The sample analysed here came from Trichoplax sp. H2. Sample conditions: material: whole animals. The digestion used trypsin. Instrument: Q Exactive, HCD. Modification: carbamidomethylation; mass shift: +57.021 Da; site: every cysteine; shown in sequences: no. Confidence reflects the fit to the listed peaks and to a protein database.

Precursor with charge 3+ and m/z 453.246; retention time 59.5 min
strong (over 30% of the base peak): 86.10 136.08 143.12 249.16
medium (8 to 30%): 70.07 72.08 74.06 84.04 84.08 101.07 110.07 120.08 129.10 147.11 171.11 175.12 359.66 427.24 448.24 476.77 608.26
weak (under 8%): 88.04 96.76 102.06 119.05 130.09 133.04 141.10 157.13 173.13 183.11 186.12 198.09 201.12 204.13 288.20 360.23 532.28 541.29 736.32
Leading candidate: YLEVHDQIGKR (0.98)
PTMs: none; Elemental formula: C60H96N18O18; Explained intensity: 70%; From protein: Mitochondrial import inner membrane translocase subunit (TRIADDRAFT_18962, B3RJD4); Location: 65-75; Neutral mass: 1356.716 Da; Order not shown by the fragments: Y1-L2, H5-I8, G9-K10
Annotation: {"imm(V)": 72.08, "imm(E-H2O)": 84.04, "imm(K-NH3)": 84.08, "imm(L/I)": 86.10, "imm(D)": 88.04, "imm(Q)": 101.07, "imm(E)": 102.06, "imm(H)": 110.07, "imm(Y)": 136.08, "int(IG-CO)": 143.12, "int(IG)": 171.11, "y1": 175.12, "int(GK)": 186.12, "a2": 249.16, "y3": 360.23, "y7++": 427.24, "y8++": 476.77, "y9-H2O++": 532.28, "y9++": 541.29}